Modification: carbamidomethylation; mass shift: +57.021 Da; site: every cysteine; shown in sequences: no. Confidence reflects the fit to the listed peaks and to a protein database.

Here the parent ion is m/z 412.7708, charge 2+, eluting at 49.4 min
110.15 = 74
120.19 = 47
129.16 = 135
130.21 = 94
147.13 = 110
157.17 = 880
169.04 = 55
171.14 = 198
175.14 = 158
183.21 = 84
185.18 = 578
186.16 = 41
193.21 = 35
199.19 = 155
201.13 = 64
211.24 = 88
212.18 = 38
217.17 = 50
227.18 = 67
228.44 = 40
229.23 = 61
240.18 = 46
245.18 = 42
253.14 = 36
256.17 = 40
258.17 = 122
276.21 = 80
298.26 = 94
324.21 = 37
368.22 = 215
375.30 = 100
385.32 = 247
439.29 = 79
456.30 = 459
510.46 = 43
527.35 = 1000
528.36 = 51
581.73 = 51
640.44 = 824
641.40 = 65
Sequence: ALLAAPLR (0.99)
Chemical formula: C38H69N11O9; Mass error: -1.1 ppm; Explained intensity: 70%; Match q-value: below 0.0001; Neutral mass: 823.527 Da; Order not fixed by the main ion series: A1-L2, P6-L7
Assignments:
110.15 = 74 [unknown]
120.19 = 47 [unknown]
129.16 = 135 [unknown]
130.21 = 94 [unknown]
147.13 = 110 [unknown]
157.17 = 880 [a2]
169.04 = 55 [unknown]
171.14 = 198 [unknown]
175.14 = 158 [y1]
183.21 = 84 [unknown]
185.18 = 578 [b2]
186.16 = 41 [unknown]
193.21 = 35 [unknown]
199.19 = 155 [unknown]
201.13 = 64 [unknown]
211.24 = 88 [unknown]
212.18 = 38 [unknown]
217.17 = 50 [unknown]
227.18 = 67 [unknown]
228.44 = 40 [unknown]
229.23 = 61 [unknown]
240.18 = 46 [unknown]
245.18 = 42 [unknown]
253.14 = 36 [unknown]
256.17 = 40 [unknown]
258.17 = 122 [unknown]
276.21 = 80 [unknown]
298.26 = 94 [b3]
324.21 = 37 [unknown]
368.22 = 215 [y3-NH3]
375.30 = 100 [unknown]
385.32 = 247 [y3]
439.29 = 79 [y4-NH3]
456.30 = 459 [y4]
510.46 = 43 [unknown]
527.35 = 1000 [y5]
528.36 = 51 [y5 M+1]
581.73 = 51 [unknown]
640.44 = 824 [y6]
641.40 = 65 [y6 M+1]

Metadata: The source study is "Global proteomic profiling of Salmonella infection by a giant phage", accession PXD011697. Organism: Salmonella phage SPN3US. Protein cleavage by trypsin. Tandem mass spectra were obtained on Orbitrap Fusion Lumos. Fragment m/z values are accurate only to about 0.5.